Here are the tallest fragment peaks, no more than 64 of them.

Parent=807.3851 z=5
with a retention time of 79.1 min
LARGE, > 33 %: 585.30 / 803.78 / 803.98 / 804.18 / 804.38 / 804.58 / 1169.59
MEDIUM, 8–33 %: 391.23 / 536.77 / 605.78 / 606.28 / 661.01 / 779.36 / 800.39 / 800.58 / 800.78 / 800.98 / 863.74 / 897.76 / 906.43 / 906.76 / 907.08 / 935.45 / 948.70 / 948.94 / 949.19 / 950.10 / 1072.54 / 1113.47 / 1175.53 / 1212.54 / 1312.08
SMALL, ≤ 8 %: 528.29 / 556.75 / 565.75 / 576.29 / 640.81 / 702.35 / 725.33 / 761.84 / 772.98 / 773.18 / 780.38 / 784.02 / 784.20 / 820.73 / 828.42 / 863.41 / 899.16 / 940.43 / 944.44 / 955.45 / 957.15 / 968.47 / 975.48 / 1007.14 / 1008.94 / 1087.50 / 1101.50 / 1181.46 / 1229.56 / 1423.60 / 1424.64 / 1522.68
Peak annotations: 391.23 -> y3+, 528.29 -> y4+, 536.77 -> y8++, 556.75 -> b10-H2O++, 565.75 -> b10++, 585.30 -> y9++, 606.28 -> b11-H2O++, 640.81 -> y10-H2O++, 779.36 -> int(PPFYHH), 784.02 -> y19+++, 803.78 -> p-H2O^5, 803.98 -> p-NH3^5, 804.18 -> p-NH3^5 isotope, 804.38 -> p-NH3^5 2nd isotope, 804.58 -> p-NH3^5 3rd isotope, 828.42 -> y6+, 897.76 -> y22+++, 935.45 -> y23+++, 955.45 -> b25+++, 968.47 -> y24+++, 975.48 -> y7+, 1008.94 -> y16++, 1072.54 -> y8+, 1113.47 -> b10-NH3+, 1169.59 -> y9+, 1175.53 -> y19++, 1212.54 -> b11-NH3+, 1229.56 -> b11+
Ranking: {"QIAQSKEDDDVIVNKPHVSDEEEEEPPFYHHPFK": "probable"}
Formula: C179H262N46O61
Theoretical neutral mass: 4031.8814 Da
Precursor mass error: +1.9 ppm
Protein: Protein SON (SON, P18583)
Residues whose order the peaks leave open: Q1-D10, V13-K15, P16-V18, S19-E25, Y29-H30, P32-K34

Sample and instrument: The sample comes from Homo sapiens. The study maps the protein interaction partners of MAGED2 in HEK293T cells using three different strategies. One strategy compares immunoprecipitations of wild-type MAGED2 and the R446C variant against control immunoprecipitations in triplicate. Experimental condition: strain: HEK293T; material: cells. Digest: trypsin. Which fragmentation method? HCD.